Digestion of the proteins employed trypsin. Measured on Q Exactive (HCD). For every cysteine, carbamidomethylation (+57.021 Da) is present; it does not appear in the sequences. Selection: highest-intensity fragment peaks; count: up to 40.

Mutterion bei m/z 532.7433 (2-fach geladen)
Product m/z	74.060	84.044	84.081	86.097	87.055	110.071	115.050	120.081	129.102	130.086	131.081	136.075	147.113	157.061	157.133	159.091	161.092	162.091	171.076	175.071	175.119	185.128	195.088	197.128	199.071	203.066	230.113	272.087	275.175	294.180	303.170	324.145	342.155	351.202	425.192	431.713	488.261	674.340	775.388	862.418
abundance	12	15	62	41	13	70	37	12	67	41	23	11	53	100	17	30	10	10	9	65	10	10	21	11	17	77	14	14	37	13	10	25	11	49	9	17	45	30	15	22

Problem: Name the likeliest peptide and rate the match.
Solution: SDSTWHGFK
ID confidence: near certain

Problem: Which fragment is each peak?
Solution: {"147.11": "y1", "294.18": "y2", "351.20": "y3", "488.26": "y4", "674.34": "y5", "775.39": "y6", "862.42": "y7", "431.71": "y7^2+", "203.07": "b2", "129.10": "y1-H2O", "130.09": "y1-NH3", "272.09": "b3-H2O", "175.07": "a2", "195.09": "internal HG", "324.15": "internal WH", "342.16": "internal HGF", "425.19": "internal TWH", "74.06": "imm. T", "84.08": "imm. K-NH3", "110.07": "imm. H", "120.08": "imm. F", "159.09": "imm. W"}

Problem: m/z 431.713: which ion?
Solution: m/z 431.713 is due to y7^2+, that is, the last 7 residues (STWHGFK), charge 2+.